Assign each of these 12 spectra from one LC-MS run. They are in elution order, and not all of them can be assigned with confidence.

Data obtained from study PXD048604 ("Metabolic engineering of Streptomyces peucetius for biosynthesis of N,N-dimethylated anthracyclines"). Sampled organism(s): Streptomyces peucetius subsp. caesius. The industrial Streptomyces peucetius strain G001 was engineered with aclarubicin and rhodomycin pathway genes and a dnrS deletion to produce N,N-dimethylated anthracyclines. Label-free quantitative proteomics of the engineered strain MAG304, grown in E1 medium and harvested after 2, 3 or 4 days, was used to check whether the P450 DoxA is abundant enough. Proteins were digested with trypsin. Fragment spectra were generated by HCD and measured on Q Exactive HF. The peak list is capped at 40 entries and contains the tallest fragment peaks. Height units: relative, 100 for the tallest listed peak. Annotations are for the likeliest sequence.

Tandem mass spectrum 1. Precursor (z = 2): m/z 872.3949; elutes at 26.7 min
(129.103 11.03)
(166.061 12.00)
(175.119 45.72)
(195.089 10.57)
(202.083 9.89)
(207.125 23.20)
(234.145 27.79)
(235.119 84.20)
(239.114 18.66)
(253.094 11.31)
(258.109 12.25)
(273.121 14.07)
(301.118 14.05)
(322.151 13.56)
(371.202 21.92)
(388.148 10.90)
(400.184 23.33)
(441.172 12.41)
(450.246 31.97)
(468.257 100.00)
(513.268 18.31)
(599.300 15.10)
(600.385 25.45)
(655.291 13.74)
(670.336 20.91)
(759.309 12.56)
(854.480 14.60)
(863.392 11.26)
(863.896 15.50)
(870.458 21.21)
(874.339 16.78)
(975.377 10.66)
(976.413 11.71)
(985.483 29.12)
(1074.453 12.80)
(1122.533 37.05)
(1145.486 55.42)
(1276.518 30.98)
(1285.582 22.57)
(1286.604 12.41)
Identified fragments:
y2 +SK 234.145
y3 +H 371.202
y4 +P 468.257
y5 +M 599.300
y6 +A 670.336
y8 +TV 870.458
y9 +D 985.483
y10 +H 1122.533
y11 +Y 1285.582
b3 +N[Deamidated]AN 301.118
b4 +S 388.148
b7 +AYH 759.309
b8 +D 874.339
b9 +T 975.377
b10 +V 1074.453
b11 +A 1145.486
b12 +M 1276.518
y1-H2O 129.103
y4-H2O 450.246
b5-H2O 441.172
a3 273.121
parent-H2O²⁺ 863.392
internal NS 202.083
internal PH-CO 207.125
internal PH 235.119
internal HD 253.094
internal PHS 322.151
parent-H2O²⁺+i 863.896
Best hit: N[Deamidated]ANSAYHDTVAMPHSK - good or NAN[Deamidated]SAYHDTVAMPHSK - speculative

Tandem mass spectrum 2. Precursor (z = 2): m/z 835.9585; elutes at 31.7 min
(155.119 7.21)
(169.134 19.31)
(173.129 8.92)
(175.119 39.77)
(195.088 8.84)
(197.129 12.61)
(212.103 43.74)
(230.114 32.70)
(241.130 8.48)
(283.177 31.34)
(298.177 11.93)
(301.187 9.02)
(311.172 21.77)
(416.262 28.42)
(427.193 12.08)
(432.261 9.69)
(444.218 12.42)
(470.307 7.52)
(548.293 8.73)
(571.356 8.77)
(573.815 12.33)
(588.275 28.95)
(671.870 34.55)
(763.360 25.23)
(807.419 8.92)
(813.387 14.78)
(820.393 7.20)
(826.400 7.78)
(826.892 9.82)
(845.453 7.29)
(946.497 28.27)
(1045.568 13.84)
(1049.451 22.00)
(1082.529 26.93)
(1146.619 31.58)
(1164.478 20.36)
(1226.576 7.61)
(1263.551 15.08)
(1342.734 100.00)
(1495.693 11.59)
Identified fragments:
y1 +R 175.119
y4 +GAL 416.262
y7 +EK[Carbamidomethyl]D 845.453
y8 +T 946.497
y9 +V 1045.568
y10 +T 1146.619
y10²⁺ 573.815
y12 +PV 1342.734
y12²⁺ 671.870
b3 +AGT 230.114
b3-H2O 212.103
b4-H2O 311.172
internal VP-CO 169.134
internal VP 197.129
internal TVP 298.177
Best hit: AGTVPVTVTEK[Carbamidomethyl]DGALR - tentative or AGTVPVTVTE[Carbamidomethyl]KDGALR - speculative or AGTVPVTVTEKD[Carbamidomethyl]GALR - speculative

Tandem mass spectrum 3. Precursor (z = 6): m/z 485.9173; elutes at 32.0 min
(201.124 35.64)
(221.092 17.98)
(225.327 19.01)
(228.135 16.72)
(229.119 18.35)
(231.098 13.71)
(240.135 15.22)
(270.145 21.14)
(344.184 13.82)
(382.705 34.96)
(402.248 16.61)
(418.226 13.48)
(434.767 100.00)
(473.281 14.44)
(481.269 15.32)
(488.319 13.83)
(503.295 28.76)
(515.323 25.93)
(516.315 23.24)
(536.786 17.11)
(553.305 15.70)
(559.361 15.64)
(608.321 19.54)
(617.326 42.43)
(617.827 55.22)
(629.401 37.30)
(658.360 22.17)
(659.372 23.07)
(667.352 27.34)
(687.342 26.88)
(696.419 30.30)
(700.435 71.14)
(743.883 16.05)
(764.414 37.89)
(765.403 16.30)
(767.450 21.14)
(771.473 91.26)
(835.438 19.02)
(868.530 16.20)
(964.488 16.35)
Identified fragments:
y4 553.305
y5 +N 667.352
y6²⁺ +P 382.705
y7 +A 835.438
y7²⁺ 418.226
y8 +E 964.488
b13²⁺ 687.342
b14²⁺ +I 743.883
Best hit: ITSAGLKESHPHDIQMTVEAPNYSRK at M+1 - good

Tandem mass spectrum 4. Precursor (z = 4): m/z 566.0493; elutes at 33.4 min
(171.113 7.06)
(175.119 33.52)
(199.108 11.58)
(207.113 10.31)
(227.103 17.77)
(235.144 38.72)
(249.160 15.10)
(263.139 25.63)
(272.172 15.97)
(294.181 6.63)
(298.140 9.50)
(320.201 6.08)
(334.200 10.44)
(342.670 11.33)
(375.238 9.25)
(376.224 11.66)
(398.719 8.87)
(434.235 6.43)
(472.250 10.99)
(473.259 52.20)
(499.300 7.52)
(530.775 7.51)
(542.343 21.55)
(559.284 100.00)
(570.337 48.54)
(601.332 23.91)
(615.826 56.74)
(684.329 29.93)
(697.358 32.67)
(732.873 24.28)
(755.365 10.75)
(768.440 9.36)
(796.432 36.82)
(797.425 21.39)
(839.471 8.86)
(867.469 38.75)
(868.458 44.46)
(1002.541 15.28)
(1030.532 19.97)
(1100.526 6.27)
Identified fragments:
y1 +R 175.119
y3 +TV 375.238
y5 +PE 601.332
y8²⁺ +STR 473.259
y9²⁺ +D 530.775
y10²⁺ +G 559.284
y11²⁺ +I 615.826
y12²⁺ +Y 697.358
y13²⁺ +A 732.873
b5 499.300
b6 +A 570.337
b7²⁺ +P 334.200
b8 +E 796.432
b8²⁺ 398.719
b9 +A 867.469
b9²⁺ 434.235
b10 +Y 1030.532
y10-NH3 1100.526
a6 542.343
a8 768.440
a9 839.471
a10 1002.541
internal IG 171.113
internal PE-CO 199.108
internal PE 227.103
internal APE 298.140
Best hit: ALRGTAPEAYIGDSTRPETVR at M+1 - firm

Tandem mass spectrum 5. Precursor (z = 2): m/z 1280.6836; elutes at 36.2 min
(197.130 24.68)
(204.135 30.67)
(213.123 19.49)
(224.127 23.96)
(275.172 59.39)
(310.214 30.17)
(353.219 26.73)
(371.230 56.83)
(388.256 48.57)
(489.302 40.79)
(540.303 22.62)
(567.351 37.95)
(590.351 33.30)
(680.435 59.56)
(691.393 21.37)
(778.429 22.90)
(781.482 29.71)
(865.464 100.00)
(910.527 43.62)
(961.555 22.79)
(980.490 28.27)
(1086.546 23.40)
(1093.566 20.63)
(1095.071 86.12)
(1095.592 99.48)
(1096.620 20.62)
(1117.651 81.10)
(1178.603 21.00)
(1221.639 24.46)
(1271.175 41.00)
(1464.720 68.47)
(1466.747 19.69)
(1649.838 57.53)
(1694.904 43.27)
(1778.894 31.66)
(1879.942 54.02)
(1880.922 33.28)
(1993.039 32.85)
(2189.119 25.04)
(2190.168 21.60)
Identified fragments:
y2 +GK 204.135
y3 +A 275.172
y4 +L 388.256
y5 +T 489.302
y6 +T 590.351
y7 +T 691.393
y8 +S 778.429
y9 +S 865.464
y10 +D 980.490
y11 +L 1093.566
y12 +Q 1221.639
y15 +GGE 1464.720
y17 +GK 1649.838
y18 +E 1778.894
y19 +T 1879.942
y22 +PVL 2189.119
y22²⁺ 1095.071
b3 +KIE 371.230
b5 +PV 567.351
b6 +L 680.435
b7 +T 781.482
b8 +E 910.527
b16 1694.904
b21²⁺ 1086.546
b23²⁺ +LA 1178.603
b3-H2O 353.219
parent-H2O²⁺ 1271.175
internal PV 197.130
internal PVL 310.214
internal PVLTE 540.303
Best hit: KIEPVLTEGKGGEQLDSSTTTLAGK at M+1 - firm

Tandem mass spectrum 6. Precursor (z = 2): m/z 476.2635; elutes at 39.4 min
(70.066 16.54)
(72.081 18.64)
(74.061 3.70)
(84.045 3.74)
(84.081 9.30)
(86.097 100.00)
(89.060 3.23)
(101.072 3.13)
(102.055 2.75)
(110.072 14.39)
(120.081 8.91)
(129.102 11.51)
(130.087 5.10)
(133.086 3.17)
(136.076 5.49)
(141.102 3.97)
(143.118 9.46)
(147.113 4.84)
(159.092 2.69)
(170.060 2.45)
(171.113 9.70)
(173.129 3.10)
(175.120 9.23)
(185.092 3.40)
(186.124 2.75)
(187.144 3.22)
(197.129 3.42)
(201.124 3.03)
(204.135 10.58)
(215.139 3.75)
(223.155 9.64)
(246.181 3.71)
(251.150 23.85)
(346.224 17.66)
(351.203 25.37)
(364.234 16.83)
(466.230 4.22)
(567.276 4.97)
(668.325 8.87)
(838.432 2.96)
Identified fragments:
y1 +K[Carbamidomethyl] 204.135
y2 +F 351.203
y3 +D 466.230
y4 +T 567.276
y5 +T 668.325
y7 +GI 838.432
b2 +LG 171.113
y1-H2O 186.124
a2 143.118
internal IT-CO 187.144
internal IT-H2O 197.129
internal IT 215.139
Imm-T 74.061
Imm-L/I 86.097
Imm-F 120.081
Best hit: LGITTDFK[Carbamidomethyl] - speculative or LGITTD[Carbamidomethyl]FK - speculative

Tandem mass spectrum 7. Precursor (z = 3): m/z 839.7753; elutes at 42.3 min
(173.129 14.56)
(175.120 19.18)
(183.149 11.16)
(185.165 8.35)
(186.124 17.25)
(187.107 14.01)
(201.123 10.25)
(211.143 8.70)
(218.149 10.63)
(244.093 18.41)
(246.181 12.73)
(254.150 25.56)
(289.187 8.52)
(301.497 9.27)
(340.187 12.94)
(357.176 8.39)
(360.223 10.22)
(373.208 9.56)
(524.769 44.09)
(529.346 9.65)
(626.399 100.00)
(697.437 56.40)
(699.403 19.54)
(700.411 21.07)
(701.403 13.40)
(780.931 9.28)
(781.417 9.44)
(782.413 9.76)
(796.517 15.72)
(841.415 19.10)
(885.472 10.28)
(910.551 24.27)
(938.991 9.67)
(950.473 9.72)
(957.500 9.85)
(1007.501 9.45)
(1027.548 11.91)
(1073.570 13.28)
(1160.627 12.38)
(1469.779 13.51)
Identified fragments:
y2 +VK 246.181
y14²⁺ 780.931
b3 +GDA 244.093
b4 +L 357.176
Best hit: GDALFHEGEPGDRLYVVTEGKVK at M+1 - tentative

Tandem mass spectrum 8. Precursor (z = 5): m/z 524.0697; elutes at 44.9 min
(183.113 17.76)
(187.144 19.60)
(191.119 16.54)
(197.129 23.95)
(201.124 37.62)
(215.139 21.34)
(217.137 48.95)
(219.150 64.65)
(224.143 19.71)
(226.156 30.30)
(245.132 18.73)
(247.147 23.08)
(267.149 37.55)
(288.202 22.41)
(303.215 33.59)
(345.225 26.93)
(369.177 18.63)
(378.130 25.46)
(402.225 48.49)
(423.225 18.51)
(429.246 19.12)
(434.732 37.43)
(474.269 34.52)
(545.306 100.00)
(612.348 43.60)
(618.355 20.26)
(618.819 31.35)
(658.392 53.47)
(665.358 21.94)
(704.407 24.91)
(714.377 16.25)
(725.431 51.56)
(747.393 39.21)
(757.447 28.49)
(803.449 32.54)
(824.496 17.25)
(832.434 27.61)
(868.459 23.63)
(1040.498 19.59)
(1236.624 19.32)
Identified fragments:
y3 +FEK 423.225
y5 +YK 714.377
y7 +GP 868.459
y7²⁺ 434.732
y9 +GN[Deamidated] 1040.498
y11 +PV 1236.624
y11²⁺ 618.819
b2 +VF 247.147
a2 219.150
internal PVGN[Deamidated] 369.177
internal FDD 378.130
Best hit: VFFDDPKAFGQKPVGN[Deamidated]GPYKFEK - good

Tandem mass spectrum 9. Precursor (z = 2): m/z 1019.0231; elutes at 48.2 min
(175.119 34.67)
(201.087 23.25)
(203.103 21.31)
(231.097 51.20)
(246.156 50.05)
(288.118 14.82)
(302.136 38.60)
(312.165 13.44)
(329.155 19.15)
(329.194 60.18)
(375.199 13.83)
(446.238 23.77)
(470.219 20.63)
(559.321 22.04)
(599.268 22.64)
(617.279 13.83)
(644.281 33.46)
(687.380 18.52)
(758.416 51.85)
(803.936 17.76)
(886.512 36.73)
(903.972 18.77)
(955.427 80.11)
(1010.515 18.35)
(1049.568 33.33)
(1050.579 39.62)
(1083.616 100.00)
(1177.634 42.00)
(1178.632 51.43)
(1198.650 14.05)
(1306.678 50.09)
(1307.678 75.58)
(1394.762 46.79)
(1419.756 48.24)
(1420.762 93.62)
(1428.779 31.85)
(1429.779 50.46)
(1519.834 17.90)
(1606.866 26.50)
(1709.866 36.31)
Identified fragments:
y1 +R 175.119
y2 +A 246.156
y3 +E 375.199
y4 +A 446.238
y5 +L 559.321
y6 +Q 687.380
y7 +A 758.416
y8 +K 886.512
y9 +Y 1049.568
y10 +Q 1177.634
y11 +E 1306.678
y12 +L 1419.756
b2 +TE 231.097
b3 +A 302.136
b6 +ESV 617.279
b6-H2O 599.268
a2 203.103
internal AES 288.118
y9+i 1050.579
y10+i 1178.632
y11+i 1307.678
y12+i 1420.762
Best hit: TEAESVLEQYKAQLAEAR at M+1 - good

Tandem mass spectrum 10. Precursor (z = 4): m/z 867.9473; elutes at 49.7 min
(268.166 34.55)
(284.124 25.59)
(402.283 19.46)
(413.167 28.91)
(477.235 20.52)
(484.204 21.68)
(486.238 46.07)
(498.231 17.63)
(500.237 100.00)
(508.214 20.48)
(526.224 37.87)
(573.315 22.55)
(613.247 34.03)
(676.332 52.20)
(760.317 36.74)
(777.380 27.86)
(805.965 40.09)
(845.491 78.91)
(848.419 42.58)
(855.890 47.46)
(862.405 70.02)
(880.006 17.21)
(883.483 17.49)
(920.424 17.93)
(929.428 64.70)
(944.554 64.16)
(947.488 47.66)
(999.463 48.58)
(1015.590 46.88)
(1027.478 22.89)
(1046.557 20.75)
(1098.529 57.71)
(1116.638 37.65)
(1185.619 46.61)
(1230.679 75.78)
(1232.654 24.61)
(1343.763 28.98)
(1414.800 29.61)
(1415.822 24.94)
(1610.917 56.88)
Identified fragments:
y3 +VKR 402.283
y7 845.491
y8 +V 944.554
y9 +A 1015.590
y10 +T 1116.638
y11 +N 1230.679
y12 +I 1343.763
y13 +A 1414.800
y15 +PV 1610.917
y15²⁺ 805.965
y22²⁺ 1185.619
b5 526.224
b9 862.405
b10 +H 999.463
b10²⁺ 500.237
b11 +V 1098.529
b17²⁺ 855.890
b18²⁺ +F 929.428
b20²⁺ +PV 1027.478
b3-H2O 284.124
b5-H2O 508.214
b18-H2O²⁺ 920.424
a5 498.231
internal PVA 268.166
internal PDAE 413.167
internal PDAEA 484.204
internal PAPAHV 573.315
internal PDAEAE 613.247
Best hit: EATSHPAPAHVPDAEAEFPVAINTAVSQEVVKR at M+1 - good

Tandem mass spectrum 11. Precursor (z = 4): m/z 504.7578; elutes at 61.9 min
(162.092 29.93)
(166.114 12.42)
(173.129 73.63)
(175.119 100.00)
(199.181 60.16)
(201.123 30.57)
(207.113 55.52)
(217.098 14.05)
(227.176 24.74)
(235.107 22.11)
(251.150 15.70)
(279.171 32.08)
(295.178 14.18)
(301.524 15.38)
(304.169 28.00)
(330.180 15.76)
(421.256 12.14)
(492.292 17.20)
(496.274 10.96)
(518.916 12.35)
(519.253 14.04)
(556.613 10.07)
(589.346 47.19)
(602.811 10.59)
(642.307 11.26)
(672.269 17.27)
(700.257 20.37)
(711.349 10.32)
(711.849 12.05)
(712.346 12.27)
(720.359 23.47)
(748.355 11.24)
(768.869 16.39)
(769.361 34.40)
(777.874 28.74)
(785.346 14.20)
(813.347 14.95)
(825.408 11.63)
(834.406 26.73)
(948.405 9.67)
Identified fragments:
y1 +R 175.119
y2²⁺ +R 166.114
y4²⁺ +FE 304.169
y7²⁺ +IRD 496.274
y11²⁺ 720.359
y12²⁺ +D 777.874
y12³⁺ 518.916
y13²⁺ +L 834.406
y13³⁺ 556.613
b2 +FS 235.107
y9-NH3²⁺ 602.811
y11-H2O²⁺ 711.349
y11-NH3²⁺ 711.849
y12-H2O²⁺ 768.869
y13-H2O²⁺ 825.408
b2-H2O 217.098
b3-H2O 330.180
b13-H2O²⁺ 769.361
a2 207.113
internal SL-CO 173.129
internal LL-CO 199.181
internal SL 201.123
internal LL 227.176
y12³⁺+i 519.253
y11-NH3²⁺+i 712.346
Best hit: FSLLDSMTEIRDFERR at M+1 - firm

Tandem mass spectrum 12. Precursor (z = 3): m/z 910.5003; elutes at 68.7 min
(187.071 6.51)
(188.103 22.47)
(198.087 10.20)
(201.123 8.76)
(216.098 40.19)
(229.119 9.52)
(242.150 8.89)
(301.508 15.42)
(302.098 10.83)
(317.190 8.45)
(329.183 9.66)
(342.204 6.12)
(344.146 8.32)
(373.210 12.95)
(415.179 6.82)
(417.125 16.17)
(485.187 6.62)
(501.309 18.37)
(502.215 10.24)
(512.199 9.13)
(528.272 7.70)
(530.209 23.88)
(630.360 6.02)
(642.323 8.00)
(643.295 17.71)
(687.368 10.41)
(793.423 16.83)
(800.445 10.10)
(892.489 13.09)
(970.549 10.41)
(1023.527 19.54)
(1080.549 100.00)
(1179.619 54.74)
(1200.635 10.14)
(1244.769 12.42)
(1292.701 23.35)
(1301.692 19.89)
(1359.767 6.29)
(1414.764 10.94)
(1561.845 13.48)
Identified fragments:
y3 +PEK 373.210
y4 +K 501.309
y6 +AD 687.368
y7 +I 800.445
y9 +AV 970.549
y11 +TE 1200.635
y12 +T 1301.692
y13 +L 1414.764
y14 +F 1561.845
b2 +[Carbamidomethyl]-SA 216.098
b3 +L 329.183
b6 +QNA 642.323
y4-H2O²⁺ 242.150
b2-H2O 198.087
a2 188.103
Best hit: [Carbamidomethyl]-SALQNAASIAALFLTTEAVIADKPEK - tentative